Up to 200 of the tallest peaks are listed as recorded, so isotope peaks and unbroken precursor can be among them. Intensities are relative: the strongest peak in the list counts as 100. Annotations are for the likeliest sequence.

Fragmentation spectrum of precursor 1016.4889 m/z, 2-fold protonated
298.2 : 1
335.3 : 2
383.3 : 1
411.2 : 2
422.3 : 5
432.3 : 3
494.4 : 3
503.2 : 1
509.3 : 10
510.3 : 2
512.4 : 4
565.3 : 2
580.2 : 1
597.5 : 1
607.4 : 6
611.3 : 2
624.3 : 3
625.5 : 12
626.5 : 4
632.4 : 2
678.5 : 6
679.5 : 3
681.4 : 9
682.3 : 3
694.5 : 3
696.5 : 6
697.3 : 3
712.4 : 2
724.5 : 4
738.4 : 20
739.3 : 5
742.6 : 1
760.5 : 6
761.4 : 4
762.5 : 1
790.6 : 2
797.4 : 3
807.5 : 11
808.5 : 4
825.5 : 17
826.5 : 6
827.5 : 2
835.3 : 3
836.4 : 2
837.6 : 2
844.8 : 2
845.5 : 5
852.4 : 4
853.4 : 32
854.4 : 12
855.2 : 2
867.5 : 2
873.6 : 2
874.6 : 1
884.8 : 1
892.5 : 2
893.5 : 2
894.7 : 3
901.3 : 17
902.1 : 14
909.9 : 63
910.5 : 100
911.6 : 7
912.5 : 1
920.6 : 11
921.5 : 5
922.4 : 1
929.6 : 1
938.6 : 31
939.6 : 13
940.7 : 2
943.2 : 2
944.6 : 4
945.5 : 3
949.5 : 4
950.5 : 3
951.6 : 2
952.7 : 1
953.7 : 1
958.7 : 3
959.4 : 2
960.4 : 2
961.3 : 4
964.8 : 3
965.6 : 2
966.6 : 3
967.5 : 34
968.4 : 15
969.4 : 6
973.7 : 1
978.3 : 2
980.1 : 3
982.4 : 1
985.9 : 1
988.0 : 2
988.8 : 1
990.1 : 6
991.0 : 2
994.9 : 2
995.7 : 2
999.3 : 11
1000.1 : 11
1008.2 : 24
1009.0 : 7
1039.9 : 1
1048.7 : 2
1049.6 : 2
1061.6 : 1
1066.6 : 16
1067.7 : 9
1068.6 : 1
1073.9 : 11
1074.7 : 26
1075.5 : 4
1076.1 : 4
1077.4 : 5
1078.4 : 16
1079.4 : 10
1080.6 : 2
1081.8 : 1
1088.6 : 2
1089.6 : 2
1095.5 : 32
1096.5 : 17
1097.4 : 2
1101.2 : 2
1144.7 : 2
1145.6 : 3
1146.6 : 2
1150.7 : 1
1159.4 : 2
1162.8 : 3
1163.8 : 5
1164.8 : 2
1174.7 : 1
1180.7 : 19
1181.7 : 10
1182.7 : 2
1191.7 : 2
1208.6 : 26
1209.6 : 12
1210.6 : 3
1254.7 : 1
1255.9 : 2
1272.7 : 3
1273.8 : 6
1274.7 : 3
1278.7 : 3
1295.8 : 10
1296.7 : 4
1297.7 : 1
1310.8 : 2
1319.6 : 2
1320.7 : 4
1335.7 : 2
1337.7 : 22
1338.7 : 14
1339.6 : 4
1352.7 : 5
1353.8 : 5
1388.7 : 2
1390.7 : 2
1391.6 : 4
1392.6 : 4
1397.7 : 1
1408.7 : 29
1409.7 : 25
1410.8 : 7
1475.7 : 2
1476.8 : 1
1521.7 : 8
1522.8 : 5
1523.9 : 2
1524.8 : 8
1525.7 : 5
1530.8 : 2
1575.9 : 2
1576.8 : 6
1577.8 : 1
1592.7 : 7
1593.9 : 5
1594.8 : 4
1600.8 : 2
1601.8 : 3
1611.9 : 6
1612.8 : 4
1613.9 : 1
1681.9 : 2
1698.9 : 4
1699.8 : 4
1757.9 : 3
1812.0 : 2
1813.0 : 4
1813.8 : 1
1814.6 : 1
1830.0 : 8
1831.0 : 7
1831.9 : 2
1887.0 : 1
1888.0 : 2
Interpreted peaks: 335.3 is y3; 422.3 is y4; 494.4 is b5-H2O; 509.3 is y5; 510.3 is y5 13C; 512.4 is b5; 607.4 is b6-H2O; 624.3 is y6; 625.5 is b6; 626.5 is b6 13C; 678.5 is b7-H2O; 679.5 is b7-H2O 13C; 681.4 is y7; 682.3 is y7 13C; 696.5 is b7; 697.3 is b7 13C; 738.4 is y8; 739.3 is y8 13C; 797.4 is a8; 807.5 is b8-H2O; 808.5 is b8-H2O 13C; 825.5 is b8; 826.5 is b8 13C; 835.3 is y9-NH3; 836.4 is y9-NH3 13C; 852.4 is y9; 910.5 is a9; 920.6 is b9-H2O; 921.5 is b9-H2O 13C; 938.6 is b9; 939.6 is b9 13C; 949.5 is y10-NH3; 1049.6 is b10-NH3; 1066.6 is b10; 1067.7 is b10 13C; 1180.7 is b11; 1181.7 is b11 13C; 1408.7 is b14; 1409.7 is b14 13C; 1592.7 is b16-H2O
Candidate: LTPEAIAEIQNNGGDSSMGK 99%
Mods: none | Precursor error: +2.6 ppm | Matched intensity: 35% | Bond coverage: 13 of 19 | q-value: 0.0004 | Precursor neutral mass: 2030.963 Da

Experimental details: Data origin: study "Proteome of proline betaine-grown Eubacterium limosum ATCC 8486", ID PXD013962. The specimen is from Eubacterium limosum. The digestion used trypsin. Mass spectrometer: Orbitrap Fusion. Fragment m/z values are accurate only to about 0.5.